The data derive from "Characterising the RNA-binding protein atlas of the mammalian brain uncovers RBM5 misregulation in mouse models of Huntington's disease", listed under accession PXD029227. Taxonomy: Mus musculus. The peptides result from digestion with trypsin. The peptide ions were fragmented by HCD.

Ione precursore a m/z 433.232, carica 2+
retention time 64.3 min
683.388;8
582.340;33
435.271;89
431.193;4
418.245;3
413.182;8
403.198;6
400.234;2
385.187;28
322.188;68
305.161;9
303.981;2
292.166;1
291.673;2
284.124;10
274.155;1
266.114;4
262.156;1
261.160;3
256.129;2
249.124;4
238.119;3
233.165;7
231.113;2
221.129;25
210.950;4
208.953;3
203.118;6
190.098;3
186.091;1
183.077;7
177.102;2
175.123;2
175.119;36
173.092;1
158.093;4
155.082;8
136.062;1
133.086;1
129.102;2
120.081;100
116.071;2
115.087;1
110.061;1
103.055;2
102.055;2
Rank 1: [-17.0265]-QATFLFR 0.99
Chemical formula: C42H60N10O10; Monoisotopic mass: 864.4494 Da; Matched intensity: 86%; Bonds covered: 5 of 6; Source protein: UAP56-interacting factor (Fyttd1, Q91Z49); Protein positions: 187-193; Species: Mus musculus; Neutral mass: 864.449 Da; Stretches of unproven order: Q1-A2
Interpreted peaks: 120.081 (imm F); 155.082 (a2); 158.093 (y1-NH3); 173.092 (int. AT); 175.119 (y1); 183.077 (b2); 221.129 (int. TF-CO); 231.113 (int. TF-H2O); 233.165 (int. FL-CO); 249.124 (int. TF); 256.129 (a3); 261.160 (int. FL); 266.114 (b3-H2O); 284.124 (b3); 291.673 (y4++); 305.161 (y2-NH3); 322.188 (y2); 403.198 (a4); 413.182 (b4-H2O); 418.245 (y3-NH3); 431.193 (b4); 435.271 (y3); 582.340 (y4); 683.388 (y5)